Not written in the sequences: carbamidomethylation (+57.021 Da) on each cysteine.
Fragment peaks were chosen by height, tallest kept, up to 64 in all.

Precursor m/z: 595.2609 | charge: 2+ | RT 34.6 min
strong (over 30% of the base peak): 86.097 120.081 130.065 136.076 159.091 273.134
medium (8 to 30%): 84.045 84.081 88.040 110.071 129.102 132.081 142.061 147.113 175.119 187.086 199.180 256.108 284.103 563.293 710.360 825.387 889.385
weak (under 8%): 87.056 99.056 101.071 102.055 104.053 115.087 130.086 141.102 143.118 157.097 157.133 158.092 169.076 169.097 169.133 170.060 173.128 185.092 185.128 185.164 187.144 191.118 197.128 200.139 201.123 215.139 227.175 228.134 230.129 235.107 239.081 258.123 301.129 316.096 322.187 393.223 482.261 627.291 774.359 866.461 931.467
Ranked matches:
  NWDFSM[Oxidation]AFR [very high]
Calculated mass: 1188.5022 Da; Explained intensity: 36%; Residues the ladder does not order: N1-W2, S5-M6
Ions assigned:
87.056 → a1
88.040 → immonium D
104.053 → immonium M
120.081 → immonium F
158.092 → y1-NH3
159.091 → immonium W
175.119 → y1
273.134 → a2
284.103 → b2-NH3
301.129 → b2
322.187 → y2
393.223 → y3
563.293 → y5-CH4SO
627.291 → y5
710.360 → y6-CH4SO
774.359 → y6
825.387 → y7-CH4SO
889.385 → y7

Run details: Proteins were proteolysed with trypsin. Instrument used: Q Exactive. Fragmentation used: HCD.